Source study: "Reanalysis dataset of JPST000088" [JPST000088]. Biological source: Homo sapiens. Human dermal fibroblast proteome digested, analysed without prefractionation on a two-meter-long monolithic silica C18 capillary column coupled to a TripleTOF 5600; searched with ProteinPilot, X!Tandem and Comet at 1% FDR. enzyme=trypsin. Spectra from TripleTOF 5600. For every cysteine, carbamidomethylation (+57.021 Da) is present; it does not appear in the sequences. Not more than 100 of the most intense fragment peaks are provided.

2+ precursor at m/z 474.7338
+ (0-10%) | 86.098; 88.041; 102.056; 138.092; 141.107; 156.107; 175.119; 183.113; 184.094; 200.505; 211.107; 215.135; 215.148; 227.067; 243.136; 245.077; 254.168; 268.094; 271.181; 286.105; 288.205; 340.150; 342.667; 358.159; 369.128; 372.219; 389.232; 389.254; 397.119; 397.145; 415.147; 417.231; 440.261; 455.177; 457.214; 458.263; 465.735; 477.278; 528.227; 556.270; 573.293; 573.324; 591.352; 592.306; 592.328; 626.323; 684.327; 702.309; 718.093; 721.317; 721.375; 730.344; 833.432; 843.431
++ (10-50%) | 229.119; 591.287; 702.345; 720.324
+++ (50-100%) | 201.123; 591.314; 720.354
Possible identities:
1. DLEDSTLR [99%]
Modified residues: none
Molecular formula: C38H65N11O17
Theoretical neutral mass: 947.4560 Da
Intensity explained: 75%
Bonds covered: 6 of 7
Source protein: Isoform 4 of Inhibitor of nuclear factor kappa-B kinase-interacting protein (IKBIP, Q70UQ0-4)
Species: Homo sapiens
Measured neutral mass: 947.453 Da
Fragment annotation:
* 86.098 = immonium L/I
* 88.041 = a1+
* 102.056 = immonium E
* 175.119 = y1+
* 201.123 = a2+
* 211.107 = b2-H2O+
* 227.067 = ED-H2O internal
* 229.119 = b2+
* 243.136 = LE internal
* 245.077 = ED internal
* 271.181 = y2-NH3+
* 288.205 = y2+
* 340.150 = b3-H2O+
* 358.159 = b3+
* 372.219 = y3-NH3+
* 389.254 = y3+
* 455.177 = b4-H2O+
* 465.735 = precursor-H2O++
* 573.293 = y5-H2O+
* 591.314 = y5+
* 702.345 = y6-H2O+
* 720.354 = y6+
* 833.432 = y7+